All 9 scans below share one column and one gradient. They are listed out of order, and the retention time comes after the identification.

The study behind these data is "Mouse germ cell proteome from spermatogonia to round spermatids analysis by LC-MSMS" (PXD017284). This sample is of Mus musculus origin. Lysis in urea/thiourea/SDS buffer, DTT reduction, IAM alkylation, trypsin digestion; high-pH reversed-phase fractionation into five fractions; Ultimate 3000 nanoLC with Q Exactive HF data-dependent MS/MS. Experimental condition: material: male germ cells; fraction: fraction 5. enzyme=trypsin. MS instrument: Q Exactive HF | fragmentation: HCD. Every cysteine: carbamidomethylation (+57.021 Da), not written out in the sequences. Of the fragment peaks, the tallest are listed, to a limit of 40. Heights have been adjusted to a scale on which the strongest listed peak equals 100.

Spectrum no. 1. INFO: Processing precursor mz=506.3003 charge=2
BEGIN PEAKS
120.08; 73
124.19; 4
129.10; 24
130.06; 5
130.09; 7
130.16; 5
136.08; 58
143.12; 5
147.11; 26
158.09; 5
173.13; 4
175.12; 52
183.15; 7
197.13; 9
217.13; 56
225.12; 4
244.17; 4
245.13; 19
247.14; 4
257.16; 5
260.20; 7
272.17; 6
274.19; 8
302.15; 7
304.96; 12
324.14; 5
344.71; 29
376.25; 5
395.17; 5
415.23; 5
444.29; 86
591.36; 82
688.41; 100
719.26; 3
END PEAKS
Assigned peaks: 120.08 Imm-F, 158.09 y1-NH3, 175.12 y1, 197.13 a2, 217.13 internal PF-CO, 225.12 b2, 245.13 internal PF, 257.16 y2-NH3, 274.19 y2, 302.15 internal PFG, 344.71 y6²⁺, 415.23 internal PFGL, 444.29 y4, 591.36 y5, 688.41 y6
Potential peptides:
- (pyro)-QLVPFGLVR, probability 99%
Eluted at 83.8 min

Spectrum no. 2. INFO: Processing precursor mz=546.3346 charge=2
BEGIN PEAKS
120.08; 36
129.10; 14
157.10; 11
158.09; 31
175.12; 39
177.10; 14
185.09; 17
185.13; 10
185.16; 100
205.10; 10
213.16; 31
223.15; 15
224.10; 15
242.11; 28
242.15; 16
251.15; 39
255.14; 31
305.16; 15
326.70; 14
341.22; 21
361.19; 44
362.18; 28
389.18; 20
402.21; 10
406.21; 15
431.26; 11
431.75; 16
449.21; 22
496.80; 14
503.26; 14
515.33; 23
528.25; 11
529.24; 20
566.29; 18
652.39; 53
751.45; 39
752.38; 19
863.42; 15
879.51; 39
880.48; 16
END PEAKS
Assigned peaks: 158.09 y1-NH3, 175.12 y1, 185.16 a2, 213.16 b2, 242.15 internal LQ, 326.70 y5²⁺, 341.22 b3, 431.75 y7-NH3²⁺, 496.80 y8²⁺, 515.33 y4, 652.39 y5, 751.45 y6, 879.51 y7
Potential peptides:
- VLQVHQVLR, probability 99%
Eluted at 33.4 min

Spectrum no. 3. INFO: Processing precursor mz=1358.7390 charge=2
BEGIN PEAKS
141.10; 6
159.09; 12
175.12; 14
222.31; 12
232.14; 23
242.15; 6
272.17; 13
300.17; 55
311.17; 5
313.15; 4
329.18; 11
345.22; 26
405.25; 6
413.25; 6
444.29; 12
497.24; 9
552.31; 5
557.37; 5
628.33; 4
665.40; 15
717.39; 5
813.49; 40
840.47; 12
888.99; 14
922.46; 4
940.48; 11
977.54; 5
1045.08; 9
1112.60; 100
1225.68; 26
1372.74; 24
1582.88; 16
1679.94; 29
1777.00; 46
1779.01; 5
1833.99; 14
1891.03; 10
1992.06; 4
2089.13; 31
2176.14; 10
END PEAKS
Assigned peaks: 159.09 Imm-W, 175.12 y1, 232.14 y2, 242.15 internal LQ, 272.17 a2, 300.17 b2, 311.17 internal LQS-H2O, 313.15 internal QSP, 329.18 internal LQS, 345.22 y3, 405.25 internal PPPI, 413.25 b3, 444.29 y4, 552.31 internal PPPIF, 557.37 y5, 665.40 internal PPPIFL, 813.49 y8, 840.47 y16²⁺, 888.99 y17²⁺, 922.46 b9-H2O, 940.48 b9, 1045.08 y21²⁺, 1112.60 y11, 1225.68 y12, 1372.74 y13, 1582.88 y15, 1679.94 y16, 1777.00 y17, 1833.99 y18, 1891.03 y19, 1992.06 y20, 2089.13 y21, 2176.14 y22
Potential peptides:
- LWLQSPTGGPPPIFLPSDGQALVLGR, probability 99%
Eluted at 85.2 min

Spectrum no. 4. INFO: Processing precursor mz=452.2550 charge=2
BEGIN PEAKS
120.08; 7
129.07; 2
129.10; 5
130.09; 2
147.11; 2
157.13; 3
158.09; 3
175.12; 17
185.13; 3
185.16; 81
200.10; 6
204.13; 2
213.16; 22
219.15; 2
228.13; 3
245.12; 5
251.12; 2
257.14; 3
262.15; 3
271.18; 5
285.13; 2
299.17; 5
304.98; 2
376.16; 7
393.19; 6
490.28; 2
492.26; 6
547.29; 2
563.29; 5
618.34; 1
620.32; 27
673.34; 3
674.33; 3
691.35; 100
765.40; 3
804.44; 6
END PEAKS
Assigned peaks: 129.07 internal AG, 157.13 internal IA-CO, 158.09 y1-NH3, 175.12 y1, 185.13 internal IA, 185.16 a2, 200.10 internal AGA, 213.16 b2, 228.13 internal GAV, 245.12 y2-NH3, 262.15 y2, 299.17 internal AGAV, 376.16 y3-NH3, 393.19 y3, 492.26 y4, 563.29 y5, 620.32 y6, 673.34 y7-H2O, 674.33 y7-NH3, 691.35 y7, 804.44 y8
Potential peptides:
- VIAGAVMSR, probability 99%
Eluted at 29.9 min

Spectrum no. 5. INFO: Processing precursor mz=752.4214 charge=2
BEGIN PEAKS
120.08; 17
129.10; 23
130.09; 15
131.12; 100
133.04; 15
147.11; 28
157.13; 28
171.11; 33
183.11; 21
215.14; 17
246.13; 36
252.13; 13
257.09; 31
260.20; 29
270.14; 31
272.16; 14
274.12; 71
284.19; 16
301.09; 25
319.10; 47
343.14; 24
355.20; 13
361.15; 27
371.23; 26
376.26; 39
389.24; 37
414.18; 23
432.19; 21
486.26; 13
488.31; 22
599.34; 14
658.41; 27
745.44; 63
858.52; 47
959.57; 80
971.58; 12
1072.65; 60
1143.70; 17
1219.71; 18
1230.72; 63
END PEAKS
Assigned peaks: 129.10 y1-H2O, 130.09 y1-NH3, 133.04 Imm-C(cam), 147.11 y1, 171.11 internal GL, 215.14 internal LT, 246.13 a2, 260.20 y2, 272.16 internal SAL, 274.12 b2, 301.09 internal CSA-H2O, 319.10 internal CSA, 343.14 b3-H2O, 361.15 b3, 371.23 y3-H2O, 389.24 y3, 414.18 b4-H2O, 432.19 b4, 488.31 y4, 658.41 y6, 745.44 y7, 858.52 y8, 959.57 y9, 1072.65 y10, 1143.70 y11, 1230.72 y12
Potential peptides:
- LCSALTLSGLVEIK, probability 99%
Eluted at 78.7 min

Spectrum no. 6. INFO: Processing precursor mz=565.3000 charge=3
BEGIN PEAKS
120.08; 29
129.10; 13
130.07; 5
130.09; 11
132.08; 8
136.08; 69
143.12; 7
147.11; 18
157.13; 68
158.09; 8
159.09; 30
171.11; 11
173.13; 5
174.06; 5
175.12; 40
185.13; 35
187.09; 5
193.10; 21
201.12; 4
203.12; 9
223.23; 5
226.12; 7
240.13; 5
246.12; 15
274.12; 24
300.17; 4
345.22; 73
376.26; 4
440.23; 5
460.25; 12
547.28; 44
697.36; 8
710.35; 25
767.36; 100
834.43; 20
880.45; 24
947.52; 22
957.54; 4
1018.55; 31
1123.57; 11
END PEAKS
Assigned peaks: 136.08 Imm-Y, 143.12 internal LG-CO, 157.13 a2, 158.09 y1-NH3, 159.09 Imm-W, 171.11 internal LG, 173.13 internal LS-CO, 175.12 y1, 185.13 b2, 201.12 internal LS, 246.12 internal SW-CO, 274.12 internal SW, 300.17 internal WL, 345.22 y3, 440.23 b4-H2O, 460.25 y4, 547.28 y5, 697.36 b7-H2O, 710.35 y6, 767.36 y7, 880.45 y8, 1123.57 y11
Potential peptides:
- ALSWLGSVIGYSDGLR, probability 99%
Eluted at 83.6 min

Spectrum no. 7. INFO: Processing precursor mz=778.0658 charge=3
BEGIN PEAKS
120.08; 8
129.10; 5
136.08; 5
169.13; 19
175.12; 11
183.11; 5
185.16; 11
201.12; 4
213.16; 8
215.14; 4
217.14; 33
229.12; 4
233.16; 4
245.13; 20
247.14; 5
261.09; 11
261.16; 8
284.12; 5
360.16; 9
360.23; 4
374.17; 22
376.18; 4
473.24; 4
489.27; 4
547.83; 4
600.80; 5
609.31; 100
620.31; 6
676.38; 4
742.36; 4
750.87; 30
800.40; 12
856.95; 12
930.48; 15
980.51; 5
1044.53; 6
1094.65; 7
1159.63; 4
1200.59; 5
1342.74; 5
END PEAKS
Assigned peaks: 120.08 Imm-F, 136.08 Imm-Y, 175.12 y1, 185.16 internal LV-CO, 201.12 internal EV-CO, 213.16 internal LV, 217.14 a2, 229.12 internal EV, 233.16 internal FL-CO, 245.13 b2, 247.14 internal VF, 261.09 internal ME, 261.16 internal FL, 284.12 internal PAD, 360.16 internal MEV, 360.23 internal VFL, 374.17 b3, 376.18 internal EVF, 473.24 b4, 489.27 internal EVFL, 600.80 y9-NH3²⁺, 609.31 y9²⁺, 620.31 b5, 676.38 y5, 742.36 y12-NH3²⁺, 750.87 y12²⁺, 800.40 y13²⁺, 856.95 y14²⁺, 930.48 y15²⁺, 1044.53 y17²⁺, 1200.59 y9-NH3
Potential peptides:
- IMEVFLVPADPQCRPIQYR, probability 99%
Eluted at 75.0 min

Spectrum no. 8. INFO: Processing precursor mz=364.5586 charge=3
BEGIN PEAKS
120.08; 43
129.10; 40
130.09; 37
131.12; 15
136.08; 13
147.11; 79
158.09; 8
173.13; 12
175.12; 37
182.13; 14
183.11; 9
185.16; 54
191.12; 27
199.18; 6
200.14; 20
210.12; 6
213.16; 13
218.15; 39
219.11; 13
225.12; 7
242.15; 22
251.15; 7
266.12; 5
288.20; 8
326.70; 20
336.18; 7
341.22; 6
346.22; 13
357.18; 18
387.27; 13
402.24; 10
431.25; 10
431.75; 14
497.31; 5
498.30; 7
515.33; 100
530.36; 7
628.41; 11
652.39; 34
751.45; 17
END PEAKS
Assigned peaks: 158.09 y1-NH3, 175.12 y1, 185.16 a2, 213.16 b2, 288.20 y2, 326.70 y5²⁺, 341.22 b3, 387.27 y3, 431.75 y7-NH3²⁺, 498.30 y4-NH3, 515.33 y4, 652.39 y5, 751.45 y6
Potential peptides:
- VLQVHQVLR, probability 99%
Eluted at 33.2 min

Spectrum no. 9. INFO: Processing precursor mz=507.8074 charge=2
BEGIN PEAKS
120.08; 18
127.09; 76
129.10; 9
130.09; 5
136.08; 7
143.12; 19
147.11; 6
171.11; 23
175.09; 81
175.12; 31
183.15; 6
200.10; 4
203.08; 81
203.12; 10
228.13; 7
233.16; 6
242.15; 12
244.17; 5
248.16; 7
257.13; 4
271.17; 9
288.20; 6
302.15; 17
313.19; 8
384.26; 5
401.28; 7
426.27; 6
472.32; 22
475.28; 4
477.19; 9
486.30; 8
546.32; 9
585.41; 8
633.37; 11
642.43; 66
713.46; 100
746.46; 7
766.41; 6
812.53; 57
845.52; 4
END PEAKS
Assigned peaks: 143.12 internal VA-CO, 171.11 internal VA, 175.09 a2, 175.12 y1, 203.08 b2, 228.13 internal VAG, 242.15 internal AGL, 271.17 y2-NH3, 288.20 y2, 302.15 b3, 313.19 internal AGLA, 384.26 y3-NH3, 401.28 y3, 472.32 y4, 585.41 y5, 642.43 y6, 713.46 y7, 812.53 y8
Potential peptides:
- AMVAGLALLR, probability 99%
Eluted at 72.1 min